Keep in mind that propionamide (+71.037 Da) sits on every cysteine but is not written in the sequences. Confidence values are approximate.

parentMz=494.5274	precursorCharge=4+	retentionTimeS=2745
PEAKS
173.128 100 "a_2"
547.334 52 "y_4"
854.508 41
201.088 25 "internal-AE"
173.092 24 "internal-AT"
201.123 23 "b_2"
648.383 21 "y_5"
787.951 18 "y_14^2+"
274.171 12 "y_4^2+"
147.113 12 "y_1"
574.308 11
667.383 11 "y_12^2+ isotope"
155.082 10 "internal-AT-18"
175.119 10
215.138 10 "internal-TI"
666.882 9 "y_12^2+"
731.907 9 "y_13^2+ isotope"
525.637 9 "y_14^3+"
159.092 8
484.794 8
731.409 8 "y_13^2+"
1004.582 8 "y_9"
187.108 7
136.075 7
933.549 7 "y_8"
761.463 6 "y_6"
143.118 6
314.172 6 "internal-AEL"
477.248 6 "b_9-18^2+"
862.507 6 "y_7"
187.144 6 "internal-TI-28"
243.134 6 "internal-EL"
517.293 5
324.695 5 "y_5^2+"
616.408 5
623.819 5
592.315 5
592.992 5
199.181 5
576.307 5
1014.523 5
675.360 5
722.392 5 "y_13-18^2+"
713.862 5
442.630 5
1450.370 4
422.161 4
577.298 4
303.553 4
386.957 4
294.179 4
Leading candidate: TVAELEAEKAATITPFRK
Confidence: almost certain
Mods: none
Error: +1.0 ppm
Bonds covered: 11 of 17
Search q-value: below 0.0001
From protein: NAD(P) transhydrogenase, mitochondrial (NNT, P11024)
Position in protein: 454-471
Species: Bos taurus
Order not shown by the fragments: T1-V2, A3-E4, A7-K9, P15-R17

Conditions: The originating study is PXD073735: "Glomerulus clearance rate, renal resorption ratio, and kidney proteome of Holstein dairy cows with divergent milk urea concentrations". Origin (species): Bos taurus. The protein sample was treated with trypsin for digestion. Analysis was carried out on Q Exactive HF.